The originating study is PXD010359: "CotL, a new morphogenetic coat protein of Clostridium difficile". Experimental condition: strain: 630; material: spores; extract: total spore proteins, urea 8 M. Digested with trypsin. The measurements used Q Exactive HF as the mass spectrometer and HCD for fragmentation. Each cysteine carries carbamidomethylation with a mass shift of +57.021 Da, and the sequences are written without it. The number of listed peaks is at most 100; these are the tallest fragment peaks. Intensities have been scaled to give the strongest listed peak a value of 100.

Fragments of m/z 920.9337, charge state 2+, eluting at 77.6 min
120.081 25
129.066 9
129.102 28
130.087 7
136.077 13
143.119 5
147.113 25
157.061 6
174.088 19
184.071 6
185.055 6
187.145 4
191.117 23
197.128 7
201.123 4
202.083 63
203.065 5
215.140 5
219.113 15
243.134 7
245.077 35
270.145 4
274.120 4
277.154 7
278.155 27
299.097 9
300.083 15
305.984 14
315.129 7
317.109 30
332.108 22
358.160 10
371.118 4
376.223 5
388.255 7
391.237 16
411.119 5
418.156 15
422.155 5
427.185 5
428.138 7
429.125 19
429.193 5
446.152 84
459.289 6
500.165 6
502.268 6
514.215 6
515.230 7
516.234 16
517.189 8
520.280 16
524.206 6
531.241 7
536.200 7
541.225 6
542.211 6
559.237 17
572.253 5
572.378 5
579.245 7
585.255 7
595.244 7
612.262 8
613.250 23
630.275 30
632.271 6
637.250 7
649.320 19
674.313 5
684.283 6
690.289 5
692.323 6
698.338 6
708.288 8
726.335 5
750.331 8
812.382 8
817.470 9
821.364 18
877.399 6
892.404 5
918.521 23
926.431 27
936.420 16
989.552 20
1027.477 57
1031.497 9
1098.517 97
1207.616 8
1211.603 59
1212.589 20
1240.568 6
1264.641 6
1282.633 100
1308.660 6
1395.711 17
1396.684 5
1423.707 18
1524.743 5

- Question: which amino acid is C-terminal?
  K (lysine).

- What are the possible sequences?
  NSDEIALATNYEEIMK [confident]

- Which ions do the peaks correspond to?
  y1-H2O+: 129.102
y1-NH3+: 130.087
imm Y: 136.077
y1+: 147.113
a2+: 174.088
b2-H2O+: 184.071
b2-NH3+: 185.055
b2+: 202.083
internal SD: 203.065
internal EI-CO: 215.140
internal EI: 243.134
internal DE: 245.077
y2+: 278.155
b3-H2O+: 299.097
b3-NH3+: 300.083
b3+: 317.109
internal SDE: 332.108
internal DEI: 358.160
y3+: 391.237
a4+: 418.156
internal YEE: 422.155
b4-H2O+: 428.138
b4-NH3+: 429.125
b4+: 446.152
y4-H2O+: 502.268
y4+: 520.280
a5+: 531.241
internal NYEE: 536.200
b5-H2O+: 541.225
b5-NH3+: 542.211
b5+: 559.237
b6-H2O+: 612.262
b6-NH3+: 613.250
b6+: 630.275
y5+: 649.320
b7-NH3+: 726.335
y6+: 812.382
y7+: 926.431
y8+: 1027.477
y9+: 1098.517
y10+: 1211.603
y11-H2O+: 1264.641
y11+: 1282.633
y12+: 1395.711
y13+: 1524.743

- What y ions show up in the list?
  y1, y2, y3, y4, y5, y6, y7, y8, y9, y10, y11, y12 and y13.

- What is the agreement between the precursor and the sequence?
  The m/z calculates to 920.9353, so the error is -1.7 ppm.